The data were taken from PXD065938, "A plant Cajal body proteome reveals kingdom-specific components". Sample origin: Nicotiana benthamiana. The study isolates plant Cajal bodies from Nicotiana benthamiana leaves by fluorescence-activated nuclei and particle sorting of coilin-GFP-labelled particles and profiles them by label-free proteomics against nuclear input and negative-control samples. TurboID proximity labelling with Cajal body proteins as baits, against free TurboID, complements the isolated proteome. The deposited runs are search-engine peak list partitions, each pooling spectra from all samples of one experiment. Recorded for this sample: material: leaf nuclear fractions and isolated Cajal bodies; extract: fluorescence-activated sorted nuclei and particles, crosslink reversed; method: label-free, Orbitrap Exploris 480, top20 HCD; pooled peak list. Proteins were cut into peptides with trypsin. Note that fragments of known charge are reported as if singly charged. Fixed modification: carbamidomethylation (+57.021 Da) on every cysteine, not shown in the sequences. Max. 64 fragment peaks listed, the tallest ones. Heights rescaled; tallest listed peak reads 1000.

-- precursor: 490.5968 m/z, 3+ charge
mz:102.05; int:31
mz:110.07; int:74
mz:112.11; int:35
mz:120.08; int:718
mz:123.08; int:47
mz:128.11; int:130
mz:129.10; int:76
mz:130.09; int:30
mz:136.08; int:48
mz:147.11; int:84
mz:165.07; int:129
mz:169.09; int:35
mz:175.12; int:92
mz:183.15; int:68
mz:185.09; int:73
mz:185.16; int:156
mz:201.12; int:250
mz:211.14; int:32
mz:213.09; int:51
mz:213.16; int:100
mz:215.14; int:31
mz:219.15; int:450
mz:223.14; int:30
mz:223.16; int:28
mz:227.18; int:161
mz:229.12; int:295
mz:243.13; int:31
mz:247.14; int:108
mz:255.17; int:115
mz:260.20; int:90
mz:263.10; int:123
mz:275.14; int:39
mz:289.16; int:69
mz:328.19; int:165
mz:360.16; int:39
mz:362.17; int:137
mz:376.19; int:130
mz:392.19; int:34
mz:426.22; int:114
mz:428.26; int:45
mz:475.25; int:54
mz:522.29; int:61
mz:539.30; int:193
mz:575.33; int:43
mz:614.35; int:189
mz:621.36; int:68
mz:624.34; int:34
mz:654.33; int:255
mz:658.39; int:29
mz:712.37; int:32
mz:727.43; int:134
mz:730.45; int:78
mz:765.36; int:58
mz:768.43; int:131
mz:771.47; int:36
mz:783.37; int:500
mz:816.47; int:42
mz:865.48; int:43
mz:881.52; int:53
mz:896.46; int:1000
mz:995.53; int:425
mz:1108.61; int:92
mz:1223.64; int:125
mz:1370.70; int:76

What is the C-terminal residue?
R = arginine.

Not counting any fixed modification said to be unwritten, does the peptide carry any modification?
None to report.

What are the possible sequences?
VFDLVLEDLHNR (confidence 0.99)

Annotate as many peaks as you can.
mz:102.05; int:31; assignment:imm E
mz:110.07; int:74; assignment:imm H
mz:112.11; int:35; assignment:?
mz:120.08; int:718; assignment:imm F
mz:123.08; int:47; assignment:?
mz:128.11; int:130; assignment:?
mz:129.10; int:76; assignment:?
mz:130.09; int:30; assignment:?
mz:136.08; int:48; assignment:?
mz:147.11; int:84; assignment:?
mz:165.07; int:129; assignment:?
mz:169.09; int:35; assignment:?
mz:175.12; int:92; assignment:y1+
mz:183.15; int:68; assignment:?
mz:185.09; int:73; assignment:?
mz:185.16; int:156; assignment:LV-CO internal
mz:201.12; int:250; assignment:DL-CO internal
mz:211.14; int:32; assignment:?
mz:213.09; int:51; assignment:?
mz:213.16; int:100; assignment:LV internal
mz:215.14; int:31; assignment:LE-CO internal
mz:219.15; int:450; assignment:a2+
mz:223.14; int:30; assignment:?
mz:223.16; int:28; assignment:?
mz:227.18; int:161; assignment:?
mz:229.12; int:295; assignment:DL internal
mz:243.13; int:31; assignment:LE internal
mz:247.14; int:108; assignment:b2+
mz:255.17; int:115; assignment:?
mz:260.20; int:90; assignment:?
mz:263.10; int:123; assignment:FD internal
mz:275.14; int:39; assignment:?
mz:289.16; int:69; assignment:y2+
mz:328.19; int:165; assignment:DLV internal
mz:360.16; int:39; assignment:?
mz:362.17; int:137; assignment:b3+
mz:376.19; int:130; assignment:FDL internal
mz:392.19; int:34; assignment:y6++
mz:426.22; int:114; assignment:y3+
mz:428.26; int:45; assignment:?
mz:475.25; int:54; assignment:b4+
mz:522.29; int:61; assignment:?
mz:539.30; int:193; assignment:y4+
mz:575.33; int:43; assignment:?
mz:614.35; int:189; assignment:?
mz:621.36; int:68; assignment:?
mz:624.34; int:34; assignment:?
mz:654.33; int:255; assignment:y5+
mz:658.39; int:29; assignment:?
mz:712.37; int:32; assignment:?
mz:727.43; int:134; assignment:?
mz:730.45; int:78; assignment:?
mz:765.36; int:58; assignment:y6-H2O+
mz:768.43; int:131; assignment:?
mz:771.47; int:36; assignment:?
mz:783.37; int:500; assignment:y6+
mz:816.47; int:42; assignment:?
mz:865.48; int:43; assignment:?
mz:881.52; int:53; assignment:?
mz:896.46; int:1000; assignment:y7+
mz:995.53; int:425; assignment:y8+
mz:1108.61; int:92; assignment:y9+
mz:1223.64; int:125; assignment:y10+
mz:1370.70; int:76; assignment:y11+

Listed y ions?
y1, y2, y3, y4, y5, y6, y7, y8, y9, y10 and y11.

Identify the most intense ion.
m/z 896.46 is labelled y7+, which refers to the last 7 residues (LEDLHNR), charge 1+.

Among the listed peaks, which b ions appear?
b2, b3 and b4.